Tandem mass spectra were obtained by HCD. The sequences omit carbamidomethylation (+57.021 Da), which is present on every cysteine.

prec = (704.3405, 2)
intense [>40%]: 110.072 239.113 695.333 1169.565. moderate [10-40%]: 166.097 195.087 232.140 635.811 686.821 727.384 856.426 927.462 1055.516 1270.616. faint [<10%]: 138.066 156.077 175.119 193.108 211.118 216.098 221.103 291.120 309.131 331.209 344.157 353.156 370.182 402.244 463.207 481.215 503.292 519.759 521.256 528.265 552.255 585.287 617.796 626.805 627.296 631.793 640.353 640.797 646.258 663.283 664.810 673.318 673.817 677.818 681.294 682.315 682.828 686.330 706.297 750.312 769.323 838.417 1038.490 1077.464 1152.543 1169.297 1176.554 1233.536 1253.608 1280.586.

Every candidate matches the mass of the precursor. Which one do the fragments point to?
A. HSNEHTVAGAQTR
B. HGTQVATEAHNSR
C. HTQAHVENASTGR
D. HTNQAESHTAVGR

Option D: HTNQAESHTAVGR.

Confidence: 0.99
Assigned peaks: y1 at 175.12 | y2 at 232.14 | y3 at 331.21 | y4 at 402.24 | y5 at 503.29 | y6 at 640.35 | y7 at 727.38 | y8 at 856.43 | y9 at 927.46 | y10 at 1055.52 | y10++ at 528.27 | y11 at 1169.57 | y11++ at 585.29 | y12 at 1270.62 | y12++ at 635.81 | b2 at 239.11 | b3 at 353.16 | b4 at 481.22 | b5 at 552.26 | b6 at 681.29 | b10 at 1077.46 | y8-H2O at 838.42 | y10-NH3 at 1038.49 | y11-NH3 at 1152.54 | y12-H2O++ at 626.81 | y12-NH3++ at 627.30 | b2-H2O at 221.10 | b4-H2O at 463.21 | b6-H2O at 663.28 | b7-H2O at 750.31 | a2 at 211.12 | prec-H2O++ at 695.33 | int TN at 216.10 | int TNQ at 344.16 | imm(H) at 110.07